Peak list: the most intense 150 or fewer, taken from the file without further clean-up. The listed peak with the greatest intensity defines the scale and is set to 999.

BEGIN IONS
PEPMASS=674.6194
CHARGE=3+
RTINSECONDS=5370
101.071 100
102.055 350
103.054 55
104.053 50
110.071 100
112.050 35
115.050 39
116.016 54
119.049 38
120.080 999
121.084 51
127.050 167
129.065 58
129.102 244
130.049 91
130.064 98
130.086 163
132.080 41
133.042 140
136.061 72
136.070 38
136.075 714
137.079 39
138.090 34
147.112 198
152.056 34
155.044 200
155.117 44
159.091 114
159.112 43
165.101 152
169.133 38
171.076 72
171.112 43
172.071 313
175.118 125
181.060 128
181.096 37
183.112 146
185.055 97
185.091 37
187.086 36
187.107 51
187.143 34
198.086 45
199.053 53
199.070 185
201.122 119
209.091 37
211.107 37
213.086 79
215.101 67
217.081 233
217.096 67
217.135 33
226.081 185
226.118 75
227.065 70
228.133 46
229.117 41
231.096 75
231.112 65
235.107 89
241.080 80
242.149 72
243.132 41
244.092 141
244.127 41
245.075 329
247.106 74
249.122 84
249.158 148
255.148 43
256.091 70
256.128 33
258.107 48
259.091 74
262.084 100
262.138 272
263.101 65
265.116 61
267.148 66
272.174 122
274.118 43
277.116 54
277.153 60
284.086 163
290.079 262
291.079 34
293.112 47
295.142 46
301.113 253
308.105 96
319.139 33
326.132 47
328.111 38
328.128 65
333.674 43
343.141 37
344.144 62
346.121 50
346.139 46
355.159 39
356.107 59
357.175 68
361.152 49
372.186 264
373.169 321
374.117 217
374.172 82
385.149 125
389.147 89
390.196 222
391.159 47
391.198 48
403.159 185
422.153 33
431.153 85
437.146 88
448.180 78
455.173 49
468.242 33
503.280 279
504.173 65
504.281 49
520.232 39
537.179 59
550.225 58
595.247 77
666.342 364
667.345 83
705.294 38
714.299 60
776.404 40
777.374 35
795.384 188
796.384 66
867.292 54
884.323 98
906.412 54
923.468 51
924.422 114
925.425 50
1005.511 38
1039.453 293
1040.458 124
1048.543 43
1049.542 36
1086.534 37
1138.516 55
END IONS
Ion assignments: 101.071: Imm-Q | 102.055: Imm-E | 120.080: Imm-F | 121.084: Imm-F iso1 | 129.102: y_1-H2O | 130.086: y_1-NH3 | 133.042: Imm-C(cam) | 136.075: Imm-Y | 137.079: Imm-Y iso1 | 147.112: y_1 | 155.044: b_2-NH3 | 172.071: b_2 | 187.086: y_3-NH3^2 | 187.107: int VD-CO | 201.122: int EV-CO | 211.107: int EV-H2O | 215.101: int VD | 217.081: int DE-CO | 226.081: int NE-H2O | 227.065: int DE-H2O | 229.117: int EV | 231.096: int EE-CO | 241.080: int EE-H2O | 242.149: int IQ | 244.092: int NE | 244.127: y_2-H2O | 245.075: int DE | 249.122: int EF-CO | 249.158: int YI-CO | 259.091: int EE | 262.084: int C[Carbamidomethyl]E-CO | 262.138: y_2 | 265.116: int EY-CO | 267.148: int FF-CO | 277.116: int EF | 277.153: int YI | 284.086: b_3-NH3 | 290.079: int C[Carbamidomethyl]E | 291.079: int C[Carbamidomethyl]E iso1 | 293.112: int EY | 295.142: int FF | 301.113: b_3 | 308.105: int FC[Carbamidomethyl] | 326.132: int EVD-H2O | 333.674: y_5^2 | 344.144: int EVD | 356.107: int DEE-H2O | 357.175: int IQD | 372.186: y_3-H2O | 373.169: y_3-NH3 | 374.117: int DEE | 374.172: y_3-NH3 iso1 | 389.147: int C[Carbamidomethyl]EV | 390.196: y_3 | 391.159: int NEF | 391.198: y_3 iso1 | 422.153: int EEY | 431.153: b_4-NH3 | 437.146: int FC[Carbamidomethyl]E | 448.180: b_4 | 455.173: int FFC[Carbamidomethyl] | 503.280: y_4 | 504.173: int C[Carbamidomethyl]EVD | 504.281: y_4 iso1 | 520.232: y_8^2 | 537.179: int DEEY | 595.247: b_5 | 666.342: y_5 | 667.345: y_5 iso1 | 705.294: y_11-H2O^2 | 714.299: y_11^2 | 777.374: y_6-H2O | 795.384: y_6 | 796.384: y_6 iso1 | 867.292: b_7-NH3 | 884.323: b_7 | 906.412: y_7-H2O | 924.422: y_7 | 925.425: y_7 iso1 | 1039.453: y_8 | 1040.458: y_8 iso1 | 1138.516: y_9
Likeliest peptide: GNEFFC[Carbamidomethyl]EVDEEYIQDK
Confidence: 0.99
Mods: carbamidomethylation on C6 | Monoisotopic mass: 2020.8360 Da | Explained intensity: 71% | Backbone bonds with an ion: 13 of 15 | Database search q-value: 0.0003 | Observed mass: 2020.836 Da

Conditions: The biological source of the sample is Brugia malayi. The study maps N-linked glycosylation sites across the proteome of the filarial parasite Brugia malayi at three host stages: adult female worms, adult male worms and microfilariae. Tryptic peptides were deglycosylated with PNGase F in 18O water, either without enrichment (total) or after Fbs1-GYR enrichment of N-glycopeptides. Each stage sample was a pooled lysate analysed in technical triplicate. Recorded for this sample: material: microfilariae; time: microfilariae; treatment: PNGase F deglycosylation in 18O water; extract: total tryptic peptides (no enrichment). Digestion: trypsin. Acquisition details: instrument Q Exactive, fragmentation HCD.